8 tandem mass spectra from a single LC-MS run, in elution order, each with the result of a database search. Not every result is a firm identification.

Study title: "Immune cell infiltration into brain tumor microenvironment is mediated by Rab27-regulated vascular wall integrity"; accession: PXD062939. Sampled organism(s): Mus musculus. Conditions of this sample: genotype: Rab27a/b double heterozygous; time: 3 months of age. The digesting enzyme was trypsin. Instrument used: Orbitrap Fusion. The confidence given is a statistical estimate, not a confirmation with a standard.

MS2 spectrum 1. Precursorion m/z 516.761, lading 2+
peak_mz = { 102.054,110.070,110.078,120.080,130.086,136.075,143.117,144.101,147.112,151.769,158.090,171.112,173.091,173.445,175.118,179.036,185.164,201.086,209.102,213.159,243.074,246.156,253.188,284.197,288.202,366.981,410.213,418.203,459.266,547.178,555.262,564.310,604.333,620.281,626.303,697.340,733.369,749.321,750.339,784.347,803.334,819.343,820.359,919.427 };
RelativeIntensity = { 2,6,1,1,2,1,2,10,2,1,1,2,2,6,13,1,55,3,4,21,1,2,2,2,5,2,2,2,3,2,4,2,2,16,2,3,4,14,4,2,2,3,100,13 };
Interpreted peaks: y7 = 820.36 | a2 = 185.16 | b2 = 213.16 | y5 = 620.28 | y6 = 749.32 | y8 = 919.43 | y1 = 175.12 | y4 = 459.27 | internal-AE = 201.09 | immonium E = 102.05 | internal-AE-CO = 173.09 | b3 = 284.20 | internal-VA-CO = 143.12 | internal-VA = 171.11 | y7-NH3 = 803.33 | y1-NH3 = 158.09
Peptide matches:
* IVAEC[+58.0055]NAVR	90%
Probably mixed in: HALLEADVAAHQDR, 3+, precursor 515.93. Ions: b2 = 209.10 | y3 = 418.20 | y4 = 555.26 | b5 = 564.31 | y6 = 697.34

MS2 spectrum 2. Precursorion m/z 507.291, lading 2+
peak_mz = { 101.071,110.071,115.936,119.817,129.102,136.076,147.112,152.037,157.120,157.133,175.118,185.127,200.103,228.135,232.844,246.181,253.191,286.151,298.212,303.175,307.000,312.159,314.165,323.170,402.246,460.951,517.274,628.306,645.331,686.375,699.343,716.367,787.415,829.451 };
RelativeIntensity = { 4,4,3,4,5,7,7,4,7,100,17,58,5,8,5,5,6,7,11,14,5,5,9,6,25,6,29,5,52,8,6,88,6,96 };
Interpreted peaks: a2 = 157.13 | y7 = 829.45 | y6 = 716.37 | b2 = 185.13 | y5 = 645.33 | y4 = 517.27 | y3 = 402.25 | y1 = 175.12 | y2 = 303.18 | b3 = 298.21 | y5-H2O^2+ = 314.17 | internal-VQ = 228.14 | y2-NH3 = 286.15 | y6-NH3 = 699.34 | y5^2+ = 323.17 | y5-NH3 = 628.31 | internal-AQ = 200.10 | immonium Q = 101.07
Peptide matches:
* AILAQDVQR	99%

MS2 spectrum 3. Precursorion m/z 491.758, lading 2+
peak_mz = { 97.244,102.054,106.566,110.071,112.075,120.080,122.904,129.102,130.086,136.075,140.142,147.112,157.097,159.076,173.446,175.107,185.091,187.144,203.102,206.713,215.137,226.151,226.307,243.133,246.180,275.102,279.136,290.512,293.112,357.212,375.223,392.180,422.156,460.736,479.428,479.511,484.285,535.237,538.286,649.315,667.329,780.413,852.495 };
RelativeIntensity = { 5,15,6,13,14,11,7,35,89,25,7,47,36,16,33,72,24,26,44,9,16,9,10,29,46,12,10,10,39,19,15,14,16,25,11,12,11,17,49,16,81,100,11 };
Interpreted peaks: y6 = 780.41 | y1-NH3 = 130.09 | y5 = 667.33 | a2 = 175.11 | y4 = 538.29 | y1 = 147.11 | y2 = 246.18 | b2 = 203.10 | internal-EY = 293.11 | y1-H2O = 129.10 | internal-IE = 243.13 | internal-TI-CO = 187.14 | immonium Y = 136.08 | b2-H2O = 185.09 | y3-H2O = 357.21 | internal-IEYE = 535.24 | internal-EYE = 422.16 | internal-TI = 215.14 | y5-H2O = 649.32 | y3 = 375.22 | immonium E = 102.05 | internal-YEV = 392.18 | internal-EY-H2O = 275.10
Peptide matches:
* TTIEYEVK	99%

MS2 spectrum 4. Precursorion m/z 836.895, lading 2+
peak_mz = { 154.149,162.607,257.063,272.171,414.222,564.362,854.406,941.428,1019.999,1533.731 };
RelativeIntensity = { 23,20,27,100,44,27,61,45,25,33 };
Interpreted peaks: y2 = 272.17 | y8 = 854.41 | y9 = 941.43
Peptide matches:
* GSC[+58.0055]VTLLSPSPEGDPR	60%

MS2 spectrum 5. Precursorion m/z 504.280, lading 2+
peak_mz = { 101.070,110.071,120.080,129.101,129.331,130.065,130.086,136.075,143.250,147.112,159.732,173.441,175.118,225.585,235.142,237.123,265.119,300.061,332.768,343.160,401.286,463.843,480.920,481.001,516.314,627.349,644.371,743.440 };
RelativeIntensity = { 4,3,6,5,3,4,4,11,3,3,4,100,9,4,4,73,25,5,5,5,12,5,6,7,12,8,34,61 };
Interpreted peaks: a2 = 237.12 | y6 = 743.44 | y5 = 644.37 | b2 = 265.12 | y3 = 401.29 | y4 = 516.31 | immonium Y = 136.08 | y1 = 175.12 | y5-NH3 = 627.35 | internal-VQD = 343.16 | immonium Q = 101.07
Peptide matches:
* TYVQDLLR	99%

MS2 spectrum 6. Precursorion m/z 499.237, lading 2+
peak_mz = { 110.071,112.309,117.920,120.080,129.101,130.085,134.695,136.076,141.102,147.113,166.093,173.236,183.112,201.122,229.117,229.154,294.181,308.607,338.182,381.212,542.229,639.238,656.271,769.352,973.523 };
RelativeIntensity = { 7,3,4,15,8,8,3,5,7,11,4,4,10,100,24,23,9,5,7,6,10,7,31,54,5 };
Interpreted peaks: a2 = 201.12 | y6 = 769.35 | y5 = 656.27 | b2 = 229.12 | immonium F = 120.08 | y1 = 147.11 | y4 = 542.23 | y2 = 294.18 | y1-H2O = 129.10 | y1-NH3 = 130.09 | y5-NH3 = 639.24 | y3 = 381.21
Peptide matches:
* DLLNC[+58.0055]SFK	90%

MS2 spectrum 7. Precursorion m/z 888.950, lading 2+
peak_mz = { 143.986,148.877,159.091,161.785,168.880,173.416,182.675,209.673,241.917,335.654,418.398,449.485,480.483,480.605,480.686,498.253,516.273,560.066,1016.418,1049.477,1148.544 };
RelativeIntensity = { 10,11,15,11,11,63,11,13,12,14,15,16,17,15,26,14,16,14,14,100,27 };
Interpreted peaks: y9 = 1049.48 | y10 = 1148.54 | b5 = 516.27 | b5-H2O = 498.25
Peptide matches:
* LSDVTLVPVSC[+58.0055]SELEK	60%

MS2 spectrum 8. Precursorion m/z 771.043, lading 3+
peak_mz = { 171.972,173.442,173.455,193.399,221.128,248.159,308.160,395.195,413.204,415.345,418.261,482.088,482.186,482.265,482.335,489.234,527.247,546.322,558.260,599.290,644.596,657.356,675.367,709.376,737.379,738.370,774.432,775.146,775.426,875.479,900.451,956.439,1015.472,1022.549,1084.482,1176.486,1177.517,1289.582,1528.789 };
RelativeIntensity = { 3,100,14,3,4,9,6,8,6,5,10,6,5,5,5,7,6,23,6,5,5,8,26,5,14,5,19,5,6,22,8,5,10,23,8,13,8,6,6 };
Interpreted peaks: y7 = 675.37 | y10 = 1022.55 | y6 = 546.32 | y9 = 875.48 | y8 = 774.43 | b7 = 737.38 | b10 = 1176.49 | y4 = 418.26 | b9 = 1015.47 | y2 = 248.16 | b4-NH3 = 395.20 | y7-H2O = 657.36 | b8 = 900.45 | internal-DPLY = 489.23 | b5 = 527.25 | internal-PLSD = 413.20 | b11 = 1289.58 | b3-NH3 = 308.16
Peptide matches:
* NPLSDPLYDC[+58.0055]IFTVEGAGLTK	90%